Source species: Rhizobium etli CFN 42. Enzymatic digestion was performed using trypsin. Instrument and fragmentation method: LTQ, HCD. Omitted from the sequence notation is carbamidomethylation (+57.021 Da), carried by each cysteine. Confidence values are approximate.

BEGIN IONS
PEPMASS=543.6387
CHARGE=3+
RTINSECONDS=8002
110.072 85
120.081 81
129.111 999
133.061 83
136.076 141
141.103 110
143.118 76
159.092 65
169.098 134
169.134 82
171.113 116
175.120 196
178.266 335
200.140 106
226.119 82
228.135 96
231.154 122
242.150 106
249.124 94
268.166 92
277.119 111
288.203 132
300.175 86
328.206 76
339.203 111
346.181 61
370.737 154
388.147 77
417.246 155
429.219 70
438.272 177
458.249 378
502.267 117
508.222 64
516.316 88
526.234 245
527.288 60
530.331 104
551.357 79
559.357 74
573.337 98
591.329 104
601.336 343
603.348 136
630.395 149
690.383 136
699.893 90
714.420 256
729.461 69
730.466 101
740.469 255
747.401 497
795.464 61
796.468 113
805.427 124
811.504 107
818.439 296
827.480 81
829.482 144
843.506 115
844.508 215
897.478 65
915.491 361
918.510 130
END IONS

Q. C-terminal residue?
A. It is arginine (R).

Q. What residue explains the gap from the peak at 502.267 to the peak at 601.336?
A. The distance between the peaks is 99.069, which fits the residue mass of valine (V), 99.068.

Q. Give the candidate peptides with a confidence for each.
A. YPAVAVIPAGSSVEIR, confident

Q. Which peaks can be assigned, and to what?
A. {"immonium Y": 136.076, "y(1)": 175.120, "PAG internal": 226.119, "AVA internal": 242.150, "PAV internal": 268.166, "y(2)": 288.203, "PAVA internal": 339.203, "y(3)": 417.246, "PAVAV internal": 438.272, "y(9) 2+": 458.249, "b(5)": 502.267, "y(4)": 516.316, "PAVAVI internal": 551.357, "a(6)": 573.337, "y(12)-NH3 2+": 591.329, "b(6)": 601.336, "y(5)": 603.348, "y(6)": 690.383, "b(7)": 714.420, "y(7)": 747.401, "y(8)": 818.439, "y(9)-H2O": 897.478, "y(9)": 915.491}

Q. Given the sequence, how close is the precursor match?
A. The error is +0.6 ppm relative to the theoretical m/z of 543.6384.

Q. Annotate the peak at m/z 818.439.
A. The peak at m/z 818.439 is the ion y(8), which here means the last 8 residues (AGSSVEIR), charge 1+.

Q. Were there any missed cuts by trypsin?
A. It has none.